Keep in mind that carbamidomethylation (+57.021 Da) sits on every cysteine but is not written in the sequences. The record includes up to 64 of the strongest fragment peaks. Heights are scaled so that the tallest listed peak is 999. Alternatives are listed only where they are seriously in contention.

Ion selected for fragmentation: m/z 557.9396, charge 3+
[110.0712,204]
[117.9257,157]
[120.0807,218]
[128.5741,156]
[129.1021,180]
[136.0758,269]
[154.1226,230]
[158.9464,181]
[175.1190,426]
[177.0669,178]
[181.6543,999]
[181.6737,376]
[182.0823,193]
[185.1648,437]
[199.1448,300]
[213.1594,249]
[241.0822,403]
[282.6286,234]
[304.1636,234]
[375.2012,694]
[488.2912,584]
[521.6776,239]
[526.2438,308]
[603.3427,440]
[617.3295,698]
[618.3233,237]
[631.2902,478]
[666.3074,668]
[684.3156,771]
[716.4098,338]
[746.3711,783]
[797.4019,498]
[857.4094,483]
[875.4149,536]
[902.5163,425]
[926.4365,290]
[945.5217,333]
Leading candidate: M[+15.9949]AHAVSAIEEELAER 0.99
PTMs: oxidation on M1
Elemental formula: C69H114N20O26S
Matched intensity: 50%
Backbone bonds with an ion: 9 of 14
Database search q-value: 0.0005
Protein's organism: Mycobacterium tuberculosis
Neutral mass: 1670.797 Da
Order not shown by the fragments: M1-V5, S6-A7
Matched peaks: {"immonium H": 110.07, "y1": 175.12, "y2": 304.16, "y3": 375.20, "y4": 488.29, "b5": 526.24, "y5": 617.33, "b7-18": 666.31, "b7": 684.32, "y6": 746.37, "b8": 797.40, "y7-18": 857.41, "y7": 875.41, "b9": 926.44}

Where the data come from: The sample originates from Mycobacterium tuberculosis H37Rv. The protease used was trypsin. Acquisition was done on Orbitrap Eclipse.